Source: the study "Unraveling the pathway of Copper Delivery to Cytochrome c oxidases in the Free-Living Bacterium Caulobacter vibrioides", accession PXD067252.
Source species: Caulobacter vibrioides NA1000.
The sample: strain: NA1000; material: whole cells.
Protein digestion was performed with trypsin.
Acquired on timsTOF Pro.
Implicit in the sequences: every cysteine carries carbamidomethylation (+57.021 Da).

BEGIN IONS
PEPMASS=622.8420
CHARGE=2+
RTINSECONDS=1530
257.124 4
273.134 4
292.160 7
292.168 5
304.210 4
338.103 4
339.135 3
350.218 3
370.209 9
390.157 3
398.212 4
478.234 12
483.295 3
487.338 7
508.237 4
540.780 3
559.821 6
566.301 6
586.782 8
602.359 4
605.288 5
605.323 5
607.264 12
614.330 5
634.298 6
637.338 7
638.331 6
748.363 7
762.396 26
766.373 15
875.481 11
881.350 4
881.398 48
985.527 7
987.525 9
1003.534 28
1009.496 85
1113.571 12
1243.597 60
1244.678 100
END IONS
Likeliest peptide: LQQLCDALRK
ID confidence: 99%
Competing matches: -
PTMs: only the fixed ones | Chemical formula: C52H93N17O16S | Mass error: -1.0 ppm | Matched intensity: 39% | Bond coverage: 6 of 9 | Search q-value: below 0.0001 | Stretches of unproven order: A7-K10
Fragment matches:
  370.209 b3
  483.295 b4
  487.338 y4
  540.780 b9-H2O^2
  566.301 y9^2
  602.359 y5
  614.330 prec-NH3^2
  762.396 y6
  875.481 y7
  985.527 y8-H2O
  1003.534 y8
  1113.571 y9-H2O
  1244.678 prec